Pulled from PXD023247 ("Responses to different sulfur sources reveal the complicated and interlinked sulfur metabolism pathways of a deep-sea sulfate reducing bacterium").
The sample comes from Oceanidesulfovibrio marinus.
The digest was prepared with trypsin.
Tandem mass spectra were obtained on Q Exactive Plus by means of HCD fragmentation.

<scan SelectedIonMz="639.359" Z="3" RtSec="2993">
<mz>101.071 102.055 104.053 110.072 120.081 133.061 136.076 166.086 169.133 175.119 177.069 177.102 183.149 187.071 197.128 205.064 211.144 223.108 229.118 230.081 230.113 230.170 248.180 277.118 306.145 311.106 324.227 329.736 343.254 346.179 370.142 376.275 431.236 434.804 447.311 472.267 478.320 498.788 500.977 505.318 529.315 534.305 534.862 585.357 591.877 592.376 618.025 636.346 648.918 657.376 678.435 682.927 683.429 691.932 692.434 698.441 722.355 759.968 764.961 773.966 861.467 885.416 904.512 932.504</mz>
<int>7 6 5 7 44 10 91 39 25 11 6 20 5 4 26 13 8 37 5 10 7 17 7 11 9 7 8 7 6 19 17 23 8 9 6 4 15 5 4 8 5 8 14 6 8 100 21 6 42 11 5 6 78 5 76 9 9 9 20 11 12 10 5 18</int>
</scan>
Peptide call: [TMT6plex]-AK[TMT6plex]PISIDLSYM[Oxidation]GF [80%]; else [TMT6plex]-AK[TMT6plex]PISIDISYM[Oxidation]GF [20%]
Leucine and isoleucine cannot be told apart here.
Ions assigned, assuming the first: 166.09 [y1] | 223.11 [y2] | 370.14 [y3] | 329.74 [b2^2] | 434.80 [b4^2] | 478.32 [b5^2] | 534.86 [b6^2] | 592.38 [b7^2] | 648.92 [b8^2] | 692.43 [b9^2] | 773.97 [b10^2] | 306.15 [y3-CH4SO] | 683.43 [b9-H2O^2] | 764.96 [b10-H2O^2] | 618.03 [p-CH4SO^3] | 177.07 [internal-M[Oxidation]G-CO] | 183.15 [internal-PI-CO] | 205.06 [internal-M[Oxidation]G] | 211.14 [internal-PI] | 229.12 [internal-ID] | 311.11 [internal-YM[Oxidation]] | 104.05 [immonium M] | 120.08 [immonium F] | 136.08 [immonium Y] | 230.17 [tag ion]